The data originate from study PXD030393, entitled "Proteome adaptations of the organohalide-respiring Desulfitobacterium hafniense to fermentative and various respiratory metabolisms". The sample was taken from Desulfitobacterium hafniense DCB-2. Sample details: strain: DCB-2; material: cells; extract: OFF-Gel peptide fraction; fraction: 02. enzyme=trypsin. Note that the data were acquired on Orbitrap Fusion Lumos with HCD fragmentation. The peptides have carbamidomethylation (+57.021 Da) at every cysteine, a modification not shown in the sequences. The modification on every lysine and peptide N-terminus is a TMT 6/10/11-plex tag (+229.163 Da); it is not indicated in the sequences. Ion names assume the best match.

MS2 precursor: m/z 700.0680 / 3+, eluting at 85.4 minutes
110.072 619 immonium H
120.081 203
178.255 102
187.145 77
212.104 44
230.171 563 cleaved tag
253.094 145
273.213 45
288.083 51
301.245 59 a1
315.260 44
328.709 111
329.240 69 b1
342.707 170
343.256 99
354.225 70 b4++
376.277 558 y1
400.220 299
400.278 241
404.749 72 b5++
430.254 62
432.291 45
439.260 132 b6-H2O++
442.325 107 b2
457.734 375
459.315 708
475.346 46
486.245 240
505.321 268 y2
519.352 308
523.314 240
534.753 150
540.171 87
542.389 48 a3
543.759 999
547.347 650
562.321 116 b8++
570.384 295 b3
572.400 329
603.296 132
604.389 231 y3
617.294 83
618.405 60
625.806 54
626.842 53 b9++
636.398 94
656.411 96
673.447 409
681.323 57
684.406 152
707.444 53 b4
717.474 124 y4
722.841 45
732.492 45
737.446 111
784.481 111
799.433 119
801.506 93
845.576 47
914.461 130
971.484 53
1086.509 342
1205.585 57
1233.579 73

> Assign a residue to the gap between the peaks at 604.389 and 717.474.
Observed difference: 113.085. Matching residue: leucine or isoleucine (L/I). Residue mass: 113.084.

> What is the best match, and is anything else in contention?
#1 VLQHTSLDEELVEK (firm)
Probably mixed in: LGFHDDGDFQTIM[Oxidation]K, charge 3, m/z 700.03; its peaks: 400.278 = b2; 523.314 = y2; 547.347 = b3; 636.398 = y3; 684.406 = b4; 737.446 = y4; 799.433 = b5; 914.461 = b6; 971.484 = b7; 1086.509 = b8; 1233.579 = b9